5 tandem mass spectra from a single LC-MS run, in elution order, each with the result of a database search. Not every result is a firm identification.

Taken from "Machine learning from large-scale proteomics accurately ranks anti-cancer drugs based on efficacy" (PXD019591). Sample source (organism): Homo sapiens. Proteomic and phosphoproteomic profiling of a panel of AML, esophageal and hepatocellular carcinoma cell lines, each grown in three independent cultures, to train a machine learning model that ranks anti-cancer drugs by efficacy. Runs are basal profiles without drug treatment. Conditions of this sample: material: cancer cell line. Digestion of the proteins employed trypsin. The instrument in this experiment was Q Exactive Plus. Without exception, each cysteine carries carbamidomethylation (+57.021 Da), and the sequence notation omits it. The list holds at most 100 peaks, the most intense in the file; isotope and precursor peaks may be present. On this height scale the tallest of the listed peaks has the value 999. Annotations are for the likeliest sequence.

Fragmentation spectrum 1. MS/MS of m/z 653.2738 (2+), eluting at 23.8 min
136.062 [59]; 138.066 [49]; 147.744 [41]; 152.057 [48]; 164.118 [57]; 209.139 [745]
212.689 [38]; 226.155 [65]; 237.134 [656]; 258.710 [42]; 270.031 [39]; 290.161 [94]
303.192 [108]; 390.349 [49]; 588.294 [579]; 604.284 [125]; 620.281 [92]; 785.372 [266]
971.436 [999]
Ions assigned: [(588.294, "y5"), (237.134, "b2"), (785.372, "y8-H3PO4"), (971.436, "y10-H3PO4"), (290.161, "b3-H2O"), (620.281, "b7-H3PO4"), (209.139, "a2"), (604.284, "prec-H3PO4²⁺")]
Rank 1: HVADAGS[Phospho]PGMQR, good
Bond coverage: 2 of 11; From protein: Kinesin-like protein KIF1A (KIF1A, Q12756); Location: 1331-1342; Neutral mass: 1304.533 Da

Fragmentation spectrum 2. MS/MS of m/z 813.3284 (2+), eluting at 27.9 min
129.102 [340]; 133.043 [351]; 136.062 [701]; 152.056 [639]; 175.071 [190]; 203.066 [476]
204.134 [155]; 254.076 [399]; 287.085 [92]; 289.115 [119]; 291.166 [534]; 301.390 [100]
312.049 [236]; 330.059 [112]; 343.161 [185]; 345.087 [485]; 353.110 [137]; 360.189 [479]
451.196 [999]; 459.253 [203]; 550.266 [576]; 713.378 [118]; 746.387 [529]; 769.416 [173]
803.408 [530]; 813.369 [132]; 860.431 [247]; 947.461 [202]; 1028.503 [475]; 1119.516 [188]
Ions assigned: [(204.134, "y2"), (291.166, "y3"), (203.066, "b2"), (129.102, "y1-H2O"), (175.071, "a2"), (133.043, "imm C(cam)")]
Rank 1: SDDSDEDEPCAISGK selected as M+1, tentative
Neutral mass: 1624.642 Da (M+1 peak)

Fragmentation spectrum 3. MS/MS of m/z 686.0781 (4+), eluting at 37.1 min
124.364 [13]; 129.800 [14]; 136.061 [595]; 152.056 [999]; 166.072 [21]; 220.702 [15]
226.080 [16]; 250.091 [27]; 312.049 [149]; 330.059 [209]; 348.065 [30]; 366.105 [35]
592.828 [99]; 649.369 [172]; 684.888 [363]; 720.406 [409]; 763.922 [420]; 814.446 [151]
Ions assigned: [(592.828, "y10²⁺"), (649.369, "y11²⁺"), (720.406, "y13²⁺"), (763.922, "y14²⁺"), (814.446, "y15²⁺"), (366.105, "b3")]
Rank 1: PTS[Phospho]PFSTDSNTSAALSQSQRPRPTK, fair or PT[Phospho]SPFSTDSNTSAALSQSQRPRPTK, speculative
The fragments leave the site open.
From protein: Roundabout homolog 2 (ROBO2, Q9HCK4); Location: 1265-1289; Neutral mass: 2740.283 Da

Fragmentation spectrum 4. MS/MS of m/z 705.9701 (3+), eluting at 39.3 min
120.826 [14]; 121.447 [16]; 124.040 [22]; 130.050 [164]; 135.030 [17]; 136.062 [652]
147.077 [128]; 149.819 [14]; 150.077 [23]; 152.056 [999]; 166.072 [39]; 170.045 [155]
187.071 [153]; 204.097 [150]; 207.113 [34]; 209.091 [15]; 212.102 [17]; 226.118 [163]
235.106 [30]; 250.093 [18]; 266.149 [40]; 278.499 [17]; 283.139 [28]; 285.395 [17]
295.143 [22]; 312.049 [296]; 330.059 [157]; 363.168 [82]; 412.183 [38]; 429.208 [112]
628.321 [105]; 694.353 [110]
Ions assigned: [(147.077, "y1"), (204.097, "y2"), (429.208, "y4"), (694.353, "y7"), (235.106, "b2"), (363.168, "b3"), (130.050, "y1-NH3"), (187.071, "y2-NH3"), (412.183, "y4-NH3"), (207.113, "a2"), (266.149, "int PPA"), (283.139, "int PQG"), (628.321, "int PQHPPA")]
Rank 1: YAQTS[Phospho]PQGM[Oxidation]PQHPPAPQGQ, fair or YAQT[Phospho]SPQGM[Oxidation]PQHPPAPQGQ, speculative
The fragments leave the site open.
From protein: Far upstream element-binding protein 1 (FUBP1, Q96AE4); Location: 626-644; Neutral mass: 2114.888 Da

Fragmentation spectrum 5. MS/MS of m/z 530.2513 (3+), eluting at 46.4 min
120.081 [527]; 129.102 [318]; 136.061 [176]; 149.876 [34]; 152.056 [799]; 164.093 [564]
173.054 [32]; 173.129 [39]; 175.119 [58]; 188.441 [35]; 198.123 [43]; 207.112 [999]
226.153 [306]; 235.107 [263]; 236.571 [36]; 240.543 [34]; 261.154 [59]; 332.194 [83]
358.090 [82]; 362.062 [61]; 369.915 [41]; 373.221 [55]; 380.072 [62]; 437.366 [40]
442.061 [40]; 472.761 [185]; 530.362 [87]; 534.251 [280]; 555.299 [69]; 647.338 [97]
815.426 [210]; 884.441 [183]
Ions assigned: [(261.154, "y2"), (332.194, "y3"), (534.251, "y5"), (647.338, "y6"), (815.426, "y8"), (235.107, "b2"), (129.102, "y1-H2O"), (884.441, "y9-H3PO4"), (555.299, "y11-H3PO4²⁺"), (207.112, "a2"), (226.153, "int PK"), (373.221, "int FPK"), (120.081, "imm F")]
Rank 1: SFFPKS[Phospho]PALSDANK, firm
Bond coverage: 6 of 13; From protein: DNA mismatch repair protein Msh6 (MSH6, P52701); Location: 9-22; Neutral mass: 1587.732 Da